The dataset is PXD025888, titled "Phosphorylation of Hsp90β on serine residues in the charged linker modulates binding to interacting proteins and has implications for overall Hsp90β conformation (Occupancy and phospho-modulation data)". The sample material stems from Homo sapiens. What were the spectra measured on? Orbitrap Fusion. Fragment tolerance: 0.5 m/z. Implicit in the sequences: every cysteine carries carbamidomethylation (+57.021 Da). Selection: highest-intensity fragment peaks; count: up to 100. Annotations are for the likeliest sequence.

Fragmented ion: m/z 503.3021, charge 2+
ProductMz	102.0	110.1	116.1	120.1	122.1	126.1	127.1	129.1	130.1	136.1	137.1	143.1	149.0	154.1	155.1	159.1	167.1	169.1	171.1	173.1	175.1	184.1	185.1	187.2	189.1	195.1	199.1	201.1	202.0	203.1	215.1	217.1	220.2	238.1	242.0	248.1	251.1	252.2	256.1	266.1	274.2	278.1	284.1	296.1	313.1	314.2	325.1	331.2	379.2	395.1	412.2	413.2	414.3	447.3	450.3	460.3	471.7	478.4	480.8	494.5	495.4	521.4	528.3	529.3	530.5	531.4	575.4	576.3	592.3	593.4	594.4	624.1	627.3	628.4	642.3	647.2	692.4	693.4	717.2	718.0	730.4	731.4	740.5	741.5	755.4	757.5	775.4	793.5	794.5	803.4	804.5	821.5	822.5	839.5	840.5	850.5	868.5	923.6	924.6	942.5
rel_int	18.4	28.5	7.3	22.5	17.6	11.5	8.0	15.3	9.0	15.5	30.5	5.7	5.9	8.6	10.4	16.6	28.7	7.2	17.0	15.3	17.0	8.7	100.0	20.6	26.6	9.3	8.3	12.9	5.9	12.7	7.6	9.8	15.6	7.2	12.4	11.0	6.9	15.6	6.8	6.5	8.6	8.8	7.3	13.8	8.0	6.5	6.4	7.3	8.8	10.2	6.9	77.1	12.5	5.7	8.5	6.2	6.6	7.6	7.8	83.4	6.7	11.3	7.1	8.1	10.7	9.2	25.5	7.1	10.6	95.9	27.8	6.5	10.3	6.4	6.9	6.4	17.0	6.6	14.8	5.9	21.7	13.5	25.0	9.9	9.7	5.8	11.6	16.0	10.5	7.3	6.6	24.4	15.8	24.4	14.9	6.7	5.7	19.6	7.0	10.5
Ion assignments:
* 185.1 = y1
* 413.2 = y3
* 528.3 = y4
* 627.3 = y5
* 740.5 = y6
* 839.5 = y7
* 266.1 = b2
* 379.2 = b3
* 478.4 = b4
* 593.4 = b5
* 692.4 = b6
* 821.5 = b7
* 167.1 = y1-H2O
* 296.1 = y2-H2O
* 248.1 = b2-H2O
* 460.3 = b4-H2O
* 575.4 = b5-H2O
* 803.4 = b7-H2O
* 238.1 = a2
* 494.5 = p-H2O^2
* 414.3 = y3 M+1
* 594.4 = b5 M+1
* 693.4 = b6 M+1
* 741.5 = y6 M+1
* 840.5 = y7 M+1
Proposed peptide: R[Label:13C(6)15N(4)]VLVDVER[Label:13C(6)15N(4)] - 0.99
PTMs: a heavy SILAC label on R1 and a heavy SILAC label on R8
Molecular formula: C30[13C]12H76N6[15N]8O13
Monoisotopic mass: 1004.5882 Da
Share of listed intensity explained: 44%
Protein match: U1 small nuclear ribonucleoprotein 70 kDa (SNRNP70, P08621)
Position in protein: 173-180
Taxon: Homo sapiens
Stretches of unproven order: none